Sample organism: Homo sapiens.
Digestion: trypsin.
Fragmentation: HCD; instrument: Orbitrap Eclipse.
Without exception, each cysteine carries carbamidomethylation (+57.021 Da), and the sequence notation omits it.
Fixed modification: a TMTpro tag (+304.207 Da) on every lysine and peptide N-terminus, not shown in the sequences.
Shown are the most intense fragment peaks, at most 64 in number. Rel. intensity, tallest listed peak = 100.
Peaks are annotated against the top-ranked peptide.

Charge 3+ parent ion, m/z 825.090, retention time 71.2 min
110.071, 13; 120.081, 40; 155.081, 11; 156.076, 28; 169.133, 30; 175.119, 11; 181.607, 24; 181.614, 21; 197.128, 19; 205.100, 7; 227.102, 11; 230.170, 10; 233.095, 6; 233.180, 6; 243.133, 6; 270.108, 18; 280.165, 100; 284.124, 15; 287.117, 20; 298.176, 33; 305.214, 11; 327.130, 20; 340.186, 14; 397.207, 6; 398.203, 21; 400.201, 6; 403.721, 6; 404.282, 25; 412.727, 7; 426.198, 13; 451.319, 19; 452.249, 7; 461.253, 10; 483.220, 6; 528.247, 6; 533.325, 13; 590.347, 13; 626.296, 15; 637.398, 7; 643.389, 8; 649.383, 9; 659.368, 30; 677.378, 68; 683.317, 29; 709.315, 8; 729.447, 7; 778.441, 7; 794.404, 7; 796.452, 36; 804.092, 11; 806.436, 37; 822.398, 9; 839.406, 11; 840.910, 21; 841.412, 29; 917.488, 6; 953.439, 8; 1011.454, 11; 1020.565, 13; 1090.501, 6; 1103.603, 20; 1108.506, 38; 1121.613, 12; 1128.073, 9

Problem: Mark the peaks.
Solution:
110.07,Imm-H
120.08,Imm-F
155.08,int(PG)
156.08,y(1)
169.13,int(PV-28)
197.13,int(PV)
205.10,int(TM-28)
227.10,int(PE)
233.10,int(TM)
243.13,int(EL)
270.11,int(PGD)
280.17,int(PVT-18)
284.12,int(GPE)
287.12,y(2)
298.18,int(PVT)
305.21,cleaved tag
327.13,int(PGDG)
340.19,int(PEL)
397.21,int(GPEL)
400.20,y(3)
404.28,b(1)
426.20,int(PGDGV)
483.22,int(PGDGVG)
533.33,b(2)
590.35,b(3)
626.30,y(5)
649.38,a(4)
659.37,b(4)-18
677.38,b(4)
683.32,y(6)
806.44,b(5)-18
839.41,y(8)
1011.45,y(10)
1020.57,b(7)
1090.50,y(11)-18
1103.60,b(8)-18
1108.51,y(11)
1121.61,b(8)

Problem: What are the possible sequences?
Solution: VEGSFPVTMLPGDGVGPELMH 0.99